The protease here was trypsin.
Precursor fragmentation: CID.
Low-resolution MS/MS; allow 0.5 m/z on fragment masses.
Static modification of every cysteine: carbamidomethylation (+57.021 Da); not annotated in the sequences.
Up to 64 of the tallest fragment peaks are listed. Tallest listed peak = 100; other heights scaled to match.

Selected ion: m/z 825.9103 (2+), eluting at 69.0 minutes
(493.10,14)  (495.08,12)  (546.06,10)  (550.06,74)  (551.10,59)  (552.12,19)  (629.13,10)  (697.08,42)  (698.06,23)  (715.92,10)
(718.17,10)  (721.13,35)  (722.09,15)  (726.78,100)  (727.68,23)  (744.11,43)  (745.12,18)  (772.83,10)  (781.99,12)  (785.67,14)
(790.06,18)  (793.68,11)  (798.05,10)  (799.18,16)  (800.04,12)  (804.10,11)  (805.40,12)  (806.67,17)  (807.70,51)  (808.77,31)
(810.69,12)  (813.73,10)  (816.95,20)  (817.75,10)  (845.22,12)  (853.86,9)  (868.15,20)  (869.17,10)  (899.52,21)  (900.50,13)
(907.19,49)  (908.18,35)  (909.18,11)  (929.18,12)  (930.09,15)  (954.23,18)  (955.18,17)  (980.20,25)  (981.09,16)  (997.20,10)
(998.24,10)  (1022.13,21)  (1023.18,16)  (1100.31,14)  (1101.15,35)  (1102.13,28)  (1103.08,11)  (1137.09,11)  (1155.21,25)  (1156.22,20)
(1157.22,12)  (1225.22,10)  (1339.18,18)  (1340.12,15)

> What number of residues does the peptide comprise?
It has 15 residues.

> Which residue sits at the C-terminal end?
R, arginine.

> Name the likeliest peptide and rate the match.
{"VVLDSDDPLFGGFNR": "99%"}

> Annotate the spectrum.
m/z 493.10: y(4)
m/z 550.06: y(5)
m/z 697.08: y(6)
m/z 907.19: y(8)
m/z 1022.13: y(9)
m/z 726.78: y(13)++
m/z 629.13: b(6)
m/z 744.11: b(7)
m/z 954.23: b(9)
m/z 816.95: prec-H2O++
m/z 698.06: y(6) iso1
m/z 745.12: b(7) iso1
m/z 908.18: y(8) iso1
m/z 1023.18: y(9) iso1